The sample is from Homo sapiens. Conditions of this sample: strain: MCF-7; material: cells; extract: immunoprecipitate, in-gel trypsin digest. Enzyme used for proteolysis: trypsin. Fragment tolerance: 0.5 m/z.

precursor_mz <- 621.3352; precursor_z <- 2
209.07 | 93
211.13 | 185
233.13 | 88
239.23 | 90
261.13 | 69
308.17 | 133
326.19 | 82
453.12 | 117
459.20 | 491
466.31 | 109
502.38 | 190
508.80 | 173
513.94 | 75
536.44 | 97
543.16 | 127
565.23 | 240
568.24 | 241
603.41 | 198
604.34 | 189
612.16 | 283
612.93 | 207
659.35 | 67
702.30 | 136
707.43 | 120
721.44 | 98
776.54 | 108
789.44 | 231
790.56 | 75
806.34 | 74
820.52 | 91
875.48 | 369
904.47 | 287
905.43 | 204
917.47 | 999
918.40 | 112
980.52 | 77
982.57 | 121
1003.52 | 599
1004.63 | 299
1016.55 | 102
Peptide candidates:
- [+26.0157]-LVVDSHVQYR | favoured
Observed mass: 1240.656 Da
Peak annotations:
| m/z | ion |
|---|---|
| 211.13 | a2 |
| 239.23 | b2 |
| 466.31 | y3 |
| 502.38 | y8^2 |
| 565.23 | y4 |
| 612.16 | p-H2O^2 |
| 659.35 | b6-H2O |
| 702.30 | y5 |
| 776.54 | b7 |
| 789.44 | y6 |
| 790.56 | y6 iso1 |
| 904.47 | y7 or b8 |
| 1003.52 | y8 |
| 1004.63 | y8 iso1 |